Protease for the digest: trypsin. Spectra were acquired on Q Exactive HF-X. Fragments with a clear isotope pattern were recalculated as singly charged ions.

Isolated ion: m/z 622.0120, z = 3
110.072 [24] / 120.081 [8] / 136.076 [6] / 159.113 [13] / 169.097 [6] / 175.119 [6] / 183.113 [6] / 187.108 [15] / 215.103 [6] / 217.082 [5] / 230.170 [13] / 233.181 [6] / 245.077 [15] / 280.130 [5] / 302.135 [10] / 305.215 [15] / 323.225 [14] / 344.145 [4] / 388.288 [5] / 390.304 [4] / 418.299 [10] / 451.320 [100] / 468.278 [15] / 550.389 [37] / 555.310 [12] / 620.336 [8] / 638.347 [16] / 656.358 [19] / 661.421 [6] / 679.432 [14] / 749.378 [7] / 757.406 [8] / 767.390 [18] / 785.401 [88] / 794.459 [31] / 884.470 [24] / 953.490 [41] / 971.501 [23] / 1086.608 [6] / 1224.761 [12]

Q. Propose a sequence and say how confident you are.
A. {"(tmtpro)-YSTEVSVDEVK(tmtpro)": "very high"}

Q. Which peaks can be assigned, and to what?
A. Imm-Y = 136.076, int VS-CO = 159.113, int VS-H2O = 169.097, int VS = 187.108, int VD = 215.103, int DE-CO = 217.082, int DE = 245.077, int SVD = 302.135, intact tag = 305.215, int VDE = 344.145, y1 = 451.320, b1 = 468.278, y2 = 550.389, b2 = 555.310, b3-H2O = 638.347, b3 = 656.358, y3-H2O = 661.421, y3 = 679.432, a4 = 757.406, b4-H2O = 767.390, b4 = 785.401, y4 = 794.459, b5 = 884.470, b6-H2O = 953.490, b6 = 971.501

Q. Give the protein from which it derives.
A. Glutamate dehydrogenase (GLUD1, A0A9F2RCE4), residues 11 to 21.

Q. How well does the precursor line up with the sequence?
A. Computed m/z 622.0114, giving +1.0 ppm error.